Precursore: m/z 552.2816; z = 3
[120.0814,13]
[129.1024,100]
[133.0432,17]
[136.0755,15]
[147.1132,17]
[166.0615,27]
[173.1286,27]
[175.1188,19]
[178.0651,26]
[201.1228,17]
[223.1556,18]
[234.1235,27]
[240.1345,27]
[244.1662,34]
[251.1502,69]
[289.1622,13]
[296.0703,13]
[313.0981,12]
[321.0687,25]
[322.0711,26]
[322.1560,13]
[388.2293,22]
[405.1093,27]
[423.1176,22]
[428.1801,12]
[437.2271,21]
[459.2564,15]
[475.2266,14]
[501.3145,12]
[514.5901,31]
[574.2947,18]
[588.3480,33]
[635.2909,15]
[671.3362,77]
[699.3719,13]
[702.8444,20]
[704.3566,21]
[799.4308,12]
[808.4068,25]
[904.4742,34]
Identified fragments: 147.11 is y1 | 244.17 is y2 | 459.26 is y4 | 671.34 is y6 | 799.43 is y7 | 702.84 is y11(2+) | 514.59 is y12(3+) | 251.15 is b2 | 437.23 is b3 | 129.10 is y1-H2O | 223.16 is a2 | 428.18 is internal PDQS | 136.08 is Imm-Y
Peptide call: LHWYQQKPDQSPK
Chance of being right: 99%
Calculated monoisotopic mass: 1653.8263 Da
Mass error: -2.0 ppm
Intensity explained: 44%
Backbone bonds with an ion: 8 of 12
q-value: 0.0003
Observed mass: 1653.823 Da
Order not fixed by the main ion series: Y4-Q6, P8-D9, Q10-S11

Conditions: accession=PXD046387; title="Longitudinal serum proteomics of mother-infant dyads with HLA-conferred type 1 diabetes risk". The origin of the sample is Homo sapiens. Proteins were subjected to digestion with trypsin. Spectra were recorded on Q Exactive HF using HCD fragmentation.